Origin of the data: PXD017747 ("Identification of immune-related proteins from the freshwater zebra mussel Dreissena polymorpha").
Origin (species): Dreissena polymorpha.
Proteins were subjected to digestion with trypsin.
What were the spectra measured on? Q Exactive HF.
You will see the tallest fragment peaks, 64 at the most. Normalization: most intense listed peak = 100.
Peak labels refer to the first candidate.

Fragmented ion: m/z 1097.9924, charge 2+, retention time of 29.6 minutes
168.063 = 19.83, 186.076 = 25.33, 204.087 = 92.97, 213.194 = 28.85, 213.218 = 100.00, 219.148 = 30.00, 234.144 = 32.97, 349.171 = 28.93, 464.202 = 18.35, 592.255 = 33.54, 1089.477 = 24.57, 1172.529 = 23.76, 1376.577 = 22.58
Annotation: 234.144 is y2, 349.171 is y3, 464.202 is y4, 592.255 is y5, 1376.577 is y12, 1172.529 is b11, 219.148 is a2, 1089.477 is p-NH3^2
Leading candidate: FVGTDGIEHTDKSTDQDDSK - 0.90
Modified residues: none | Elemental formula: C90H139N25O39 | Calculated mass: 2193.9662 Da | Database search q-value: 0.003 | Neutral mass: 2193.970 Da